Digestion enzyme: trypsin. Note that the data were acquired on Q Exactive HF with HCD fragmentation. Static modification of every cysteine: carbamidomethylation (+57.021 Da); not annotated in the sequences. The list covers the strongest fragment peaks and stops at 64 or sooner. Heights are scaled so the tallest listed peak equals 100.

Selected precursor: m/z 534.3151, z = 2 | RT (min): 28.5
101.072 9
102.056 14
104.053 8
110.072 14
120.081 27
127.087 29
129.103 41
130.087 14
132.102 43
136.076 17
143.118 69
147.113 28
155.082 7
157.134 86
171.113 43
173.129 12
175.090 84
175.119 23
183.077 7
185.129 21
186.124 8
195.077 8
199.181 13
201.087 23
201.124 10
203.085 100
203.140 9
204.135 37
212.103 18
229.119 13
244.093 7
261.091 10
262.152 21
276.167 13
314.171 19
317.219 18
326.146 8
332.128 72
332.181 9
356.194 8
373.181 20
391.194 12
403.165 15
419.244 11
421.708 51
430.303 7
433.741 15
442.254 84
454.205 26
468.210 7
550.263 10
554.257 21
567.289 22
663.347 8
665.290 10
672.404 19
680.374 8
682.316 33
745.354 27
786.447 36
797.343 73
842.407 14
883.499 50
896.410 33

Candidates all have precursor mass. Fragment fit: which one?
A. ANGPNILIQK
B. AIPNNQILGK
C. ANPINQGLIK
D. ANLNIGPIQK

AIPNNQILGK, choice B. Per candidate, the matched b and y ions number 4 for A, 9 for B, 3 for C and 2 for D.

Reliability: 99%
Matched peaks: imm Q (101.072), y1-H2O (129.103), y1-NH3 (130.087), y1 (147.113), a2 (157.134), b2 (185.129), y2-H2O (186.124), y2 (204.135), y3 (317.219), internal PNN (326.146), internal NQI (356.194), y4 (430.303), y8-NH3++ (433.741), y8++ (442.254), internal PNNQ (454.205), internal PNNQI (567.289), y6 (672.404), internal PNNQIL (680.374), y7 (786.447), y8 (883.499)